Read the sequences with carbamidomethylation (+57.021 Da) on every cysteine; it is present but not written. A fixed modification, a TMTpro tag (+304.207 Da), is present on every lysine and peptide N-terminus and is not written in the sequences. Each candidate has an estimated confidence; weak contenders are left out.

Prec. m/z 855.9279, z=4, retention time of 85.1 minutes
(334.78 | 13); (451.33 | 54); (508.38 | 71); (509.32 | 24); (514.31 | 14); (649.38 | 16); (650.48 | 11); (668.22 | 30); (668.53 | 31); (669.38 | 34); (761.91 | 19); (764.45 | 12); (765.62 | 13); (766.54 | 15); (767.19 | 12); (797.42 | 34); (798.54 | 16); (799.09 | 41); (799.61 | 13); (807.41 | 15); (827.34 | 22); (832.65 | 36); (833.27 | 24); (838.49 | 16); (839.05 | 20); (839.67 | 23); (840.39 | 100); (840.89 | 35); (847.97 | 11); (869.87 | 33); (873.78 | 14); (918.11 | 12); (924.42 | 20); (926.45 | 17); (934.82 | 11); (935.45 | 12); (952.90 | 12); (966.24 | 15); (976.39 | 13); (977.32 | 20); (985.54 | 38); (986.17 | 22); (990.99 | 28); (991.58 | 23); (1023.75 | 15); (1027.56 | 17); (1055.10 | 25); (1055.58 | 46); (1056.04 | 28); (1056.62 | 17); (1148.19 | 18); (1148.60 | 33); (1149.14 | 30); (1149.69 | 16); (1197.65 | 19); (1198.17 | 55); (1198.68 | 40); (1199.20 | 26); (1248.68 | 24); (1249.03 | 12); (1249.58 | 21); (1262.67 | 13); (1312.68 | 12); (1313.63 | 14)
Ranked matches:
1) NMVDPKDIDDDLEGEVTEECGK - 99%
Calculated monoisotopic mass: 3419.6894 Da
Cleavages seen: 11 of 21
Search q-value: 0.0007
Source protein: Poly(U)-binding-splicing factor PUF60 (PUF60, Q9UHX1)
Position in protein: 468-489
Species: Homo sapiens
Residues whose order the peaks leave open: N1-V3, P5-L12, G14-E15
Peak identities: y2 = 508.38, y1 = 451.33, y4 = 797.42, y3 = 668.53, b12 2+ = 990.99, b13 2+ = 1055.10, y2 isotope = 509.32, b16 2+ = 1197.65, b15 2+ = 1148.19, y6 = 1027.56, y5 = 926.45, y4 isotope = 798.54, b3 = 649.38, y6 2+ = 514.31, y3 2+ = 334.78, b4 = 764.45, y9 = 1312.68

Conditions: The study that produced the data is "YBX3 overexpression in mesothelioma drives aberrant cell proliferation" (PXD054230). Sample organism: Homo sapiens. Sample conditions: material: cultured cells; mixed conditions: mesothelioma patient-derived cell lines 7T, 8T, 13T and healthy primary control cells. Enzymatic digestion was performed using trypsin. Instrument used: Orbitrap Fusion Lumos. Fragmentation used: CID. Expect fragment mass errors of up to 0.5 m/z.